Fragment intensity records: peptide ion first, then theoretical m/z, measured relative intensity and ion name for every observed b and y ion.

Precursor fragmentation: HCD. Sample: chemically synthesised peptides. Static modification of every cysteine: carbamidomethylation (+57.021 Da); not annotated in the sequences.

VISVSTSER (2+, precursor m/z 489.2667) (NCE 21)
mz:213.160 ab:560 = b2, mz:300.192 ab:90 = b3, mz:383.190 ab:30 = y7(2+)
mz:391.194 ab:20 = y3, mz:399.260 ab:20 = b4, mz:439.733 ab:40 = y8(2+)
mz:486.292 ab:10 = b5, mz:492.241 ab:50 = y4, mz:579.273 ab:230 = y5
mz:678.342 ab:80 = y6, mz:765.374 ab:1000 = y7, mz:878.458 ab:30 = y8

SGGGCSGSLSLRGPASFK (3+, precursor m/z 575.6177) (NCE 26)
mz:145.061 ab:180 = b2, mz:147.113 ab:50 = y1, mz:202.082 ab:100 = b3
mz:259.104 ab:80 = b4, mz:294.181 ab:20 = y2, mz:381.213 ab:10 = y3
mz:419.134 ab:80 = b5, mz:481.775 ab:60 = y9(2+), mz:506.166 ab:30 = b6
mz:538.317 ab:40 = y10(2+), mz:560.264 ab:20 = b12(2+), mz:581.833 ab:80 = y11(2+)
mz:606.325 ab:30 = y6, mz:610.343 ab:450 = y12(2+), mz:637.301 ab:70 = b14(2+)
mz:653.859 ab:1000 = y13(2+), mz:733.875 ab:400 = y14(2+), mz:762.385 ab:340 = y15(2+)
mz:790.896 ab:590 = y16(2+), mz:819.407 ab:160 = y17(2+), mz:962.542 ab:10 = y9

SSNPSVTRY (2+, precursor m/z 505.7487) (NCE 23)
mz:175.071 ab:80 = b2, mz:182.081 ab:30 = y1, mz:289.114 ab:90 = b3
mz:338.182 ab:20 = y2, mz:361.695 ab:270 = y6(2+), mz:386.167 ab:20 = b4
mz:415.212 ab:30 = b8(2+), mz:418.717 ab:460 = y7(2+), mz:439.230 ab:100 = y3
mz:462.233 ab:10 = y8(2+), mz:473.199 ab:10 = b5, mz:538.298 ab:50 = y4
mz:572.267 ab:10 = b6, mz:625.330 ab:100 = y5, mz:722.383 ab:1000 = y6
mz:829.416 ab:20 = b8, mz:836.426 ab:120 = y7

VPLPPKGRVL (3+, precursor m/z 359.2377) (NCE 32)
mz:132.102 ab:50 = y1, mz:197.128 ab:20 = b2, mz:286.698 ab:40 = y5(2+)
mz:335.224 ab:440 = y6(2+), mz:383.750 ab:1000 = y7(2+), mz:387.271 ab:20 = y3
mz:440.292 ab:20 = y8(2+), mz:444.293 ab:190 = y4, mz:572.388 ab:160 = y5
mz:669.441 ab:760 = y6, mz:766.493 ab:480 = y7, mz:879.577 ab:10 = y8

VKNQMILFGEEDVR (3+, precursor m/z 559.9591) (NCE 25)
mz:175.119 ab:40 = y1, mz:228.171 ab:20 = b2, mz:274.187 ab:190 = y2
mz:301.160 ab:40 = b5(2+), mz:324.153 ab:20 = y5(2+), mz:352.664 ab:40 = y6(2+)
mz:357.702 ab:100 = b6(2+), mz:389.214 ab:70 = y3, mz:414.244 ab:70 = b7(2+)
mz:426.198 ab:350 = y7(2+), mz:470.272 ab:20 = b4, mz:482.740 ab:80 = y8(2+)
mz:487.778 ab:20 = b8(2+), mz:518.257 ab:190 = y4, mz:601.313 ab:180 = b5
mz:647.299 ab:180 = y5, mz:704.321 ab:1000 = y6, mz:714.397 ab:390 = b6
mz:827.481 ab:390 = b7, mz:851.389 ab:740 = y7, mz:964.473 ab:230 = y8
mz:974.549 ab:40 = b8, mz:1031.571 ab:20 = b9, mz:1077.557 ab:20 = y9

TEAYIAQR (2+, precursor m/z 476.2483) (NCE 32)
mz:175.119 ab:100 = y1, mz:231.098 ab:420 = b2, mz:302.135 ab:170 = b3
mz:303.178 ab:40 = y2, mz:374.215 ab:240 = y3, mz:487.299 ab:310 = y4
mz:650.362 ab:390 = y5, mz:721.399 ab:1000 = y6, mz:850.442 ab:70 = y7

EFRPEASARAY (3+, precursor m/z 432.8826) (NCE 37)
mz:182.081 ab:105 = y1, mz:253.118 ab:35 = y2, mz:409.219 ab:158 = y3
mz:480.257 ab:491 = y4, mz:510.765 ab:88 = y9(2+), mz:530.272 ab:53 = b4
mz:567.289 ab:1000 = y5, mz:584.299 ab:70 = y10(2+), mz:638.326 ab:351 = y6
mz:659.315 ab:53 = b5, mz:767.368 ab:105 = y7, mz:864.421 ab:105 = y8